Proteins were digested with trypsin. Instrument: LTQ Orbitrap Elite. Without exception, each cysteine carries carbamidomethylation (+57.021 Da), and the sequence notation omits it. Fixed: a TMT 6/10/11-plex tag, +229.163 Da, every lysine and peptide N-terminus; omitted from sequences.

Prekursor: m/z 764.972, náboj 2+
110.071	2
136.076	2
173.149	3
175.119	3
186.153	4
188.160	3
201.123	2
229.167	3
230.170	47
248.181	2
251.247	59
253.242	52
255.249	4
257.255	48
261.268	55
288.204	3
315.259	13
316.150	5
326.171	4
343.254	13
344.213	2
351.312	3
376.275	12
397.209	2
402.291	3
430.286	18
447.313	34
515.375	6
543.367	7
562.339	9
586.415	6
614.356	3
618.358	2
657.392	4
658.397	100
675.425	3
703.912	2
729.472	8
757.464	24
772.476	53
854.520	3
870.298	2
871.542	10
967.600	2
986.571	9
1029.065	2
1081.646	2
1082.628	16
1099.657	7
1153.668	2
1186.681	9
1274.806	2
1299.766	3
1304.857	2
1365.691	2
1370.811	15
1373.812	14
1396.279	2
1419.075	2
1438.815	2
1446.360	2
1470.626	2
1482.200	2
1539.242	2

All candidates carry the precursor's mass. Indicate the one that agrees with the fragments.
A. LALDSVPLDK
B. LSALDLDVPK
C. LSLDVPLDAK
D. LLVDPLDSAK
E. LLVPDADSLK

Candidate C, LSLDVPLDAK. Per candidate, the matched b and y ions number 4 for A, 6 for B, 18 for C, 6 for D and 4 for E.

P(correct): 0.99
Explained peaks: 658.397: b4 | 772.476: y5 | 230.170: tag ion | 447.313: y2 | 757.464: b5 | 430.286: b2 | 1082.628: b8 | 343.254: b1 | 315.259: a1 | 376.275: y1 | 871.542: y6 | 562.339: y3 | 986.571: y7 | 1186.681: y9 | 729.472: a5 | 543.367: b3 | 1099.657: y8 | 515.375: a3 | 316.150: internal SLD | 326.171: internal PLD | 854.520: b6 | 402.291: a2 | 675.425: y4 | 967.600: b7 | 1153.668: b9 | 1081.646: y8-18 | 397.209: internal PLDA | 201.123: internal SL